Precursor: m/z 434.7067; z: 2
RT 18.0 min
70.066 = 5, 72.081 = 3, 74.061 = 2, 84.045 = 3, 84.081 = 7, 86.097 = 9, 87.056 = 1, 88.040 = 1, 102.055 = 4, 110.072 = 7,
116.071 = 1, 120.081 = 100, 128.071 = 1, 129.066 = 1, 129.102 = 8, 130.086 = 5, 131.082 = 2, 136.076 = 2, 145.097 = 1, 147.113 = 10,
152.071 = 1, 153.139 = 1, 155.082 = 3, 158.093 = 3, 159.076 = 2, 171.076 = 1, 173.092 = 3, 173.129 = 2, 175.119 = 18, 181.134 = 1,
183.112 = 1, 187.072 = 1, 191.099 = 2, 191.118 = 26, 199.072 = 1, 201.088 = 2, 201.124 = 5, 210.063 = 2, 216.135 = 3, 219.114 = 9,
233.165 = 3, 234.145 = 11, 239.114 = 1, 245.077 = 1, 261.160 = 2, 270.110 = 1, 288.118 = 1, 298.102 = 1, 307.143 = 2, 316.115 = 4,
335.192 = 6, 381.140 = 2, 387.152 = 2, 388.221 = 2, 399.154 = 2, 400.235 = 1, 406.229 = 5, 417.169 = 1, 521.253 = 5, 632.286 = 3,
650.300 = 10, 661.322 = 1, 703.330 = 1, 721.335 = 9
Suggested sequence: FAEDATSK [firm]
PTMs: none
Elemental formula: C37H57N9O15
Mass error: +1.7 ppm
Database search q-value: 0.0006
Species: Caenorhabditis elegans
Order not shown by the fragments: none
Interpreted peaks: {"74.061": "Imm-T", "84.045": "Imm-E-18", "84.081": "Imm-K-17", "88.040": "Imm-D", "102.055": "Imm-E", "120.081": "Imm-F", "129.102": "y1-18", "130.086": "y1-17", "145.097": "int(AT-28)", "147.113": "y1", "155.082": "int(AT-18)", "159.076": "int(DA-28)", "173.092": "int(AT)", "187.072": "int(DA)", "191.118": "a2", "201.088": "int(AE)", "216.135": "y2-18", "219.114": "b2", "234.145": "y2", "245.077": "int(ED)", "270.110": "int(DAT-18)", "288.118": "int(DAT)", "298.102": "int(AED-18)", "316.115": "int(AED)", "335.192": "y3", "387.152": "int(AEDA)", "388.221": "y4-18", "406.229": "y4", "521.253": "y5", "632.286": "y6-18", "650.300": "y6", "703.330": "y7-18", "721.335": "y7"}

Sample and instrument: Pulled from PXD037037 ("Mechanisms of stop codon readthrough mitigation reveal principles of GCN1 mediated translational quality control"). Organisms in this study: Caenorhabditis elegans and Homo sapiens. Digestion was done with trypsin. The instrument was Q Exactive HF, and the fragmentation method was HCD.